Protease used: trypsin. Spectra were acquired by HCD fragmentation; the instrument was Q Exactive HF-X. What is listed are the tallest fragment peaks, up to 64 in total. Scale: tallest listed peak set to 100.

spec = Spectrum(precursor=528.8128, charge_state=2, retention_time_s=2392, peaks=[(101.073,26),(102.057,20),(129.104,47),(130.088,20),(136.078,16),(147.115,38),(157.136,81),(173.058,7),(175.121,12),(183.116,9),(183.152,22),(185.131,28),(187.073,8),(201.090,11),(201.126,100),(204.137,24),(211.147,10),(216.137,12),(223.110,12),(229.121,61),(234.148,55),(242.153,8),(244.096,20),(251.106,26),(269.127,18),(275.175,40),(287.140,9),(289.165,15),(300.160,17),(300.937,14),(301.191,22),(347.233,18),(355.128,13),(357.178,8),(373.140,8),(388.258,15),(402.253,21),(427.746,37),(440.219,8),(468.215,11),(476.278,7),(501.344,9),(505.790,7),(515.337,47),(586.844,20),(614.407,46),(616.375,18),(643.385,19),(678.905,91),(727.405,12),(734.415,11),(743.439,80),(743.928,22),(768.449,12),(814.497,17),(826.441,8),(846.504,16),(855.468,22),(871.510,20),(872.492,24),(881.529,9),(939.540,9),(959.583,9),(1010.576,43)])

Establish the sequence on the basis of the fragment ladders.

Precursor m/z 528.8128, charge 2+, neutral mass 1055.611 Da.

We read the y series from the C-terminus, starting from water plus a proton (19.018):
y1 147.115: +128.097 = K
y2 204.137: +57.022 = G
y3 275.175: +71.038 = A
y4 388.258: +113.083 = L/I
y5 501.344: +113.086 = L/I
y6 616.375: +115.031 = D
y8 872.492: +256.117 = possibly Q + Q
From the final y ion to the full peptide (MH+): 184.13 = possibly A + L/I (order not shown)

These singly charged ions give only part of the sequence: [184.13 Da][256.117 Da]DLLAGK. Mass does not tell L from I, so L stands for either.

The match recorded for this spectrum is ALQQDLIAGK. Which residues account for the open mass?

184.13 = AL (calculated 184.121)
256.117 = QQ (calculated 256.117)
Peptide mass: 1055.598 Da (calculated).

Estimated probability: 99%
Fragment ions:
147.115 y1
204.137 y2
275.175 y3
388.258 y4
501.344 y5
616.375 y6
872.492 y8
185.131 b2
129.104 y1-18
130.088 y1-17
727.405 y7-17
855.468 y8-17
427.746 y8-18(2+)
157.136 a2
242.153 IAG internal
101.073 imm(Q)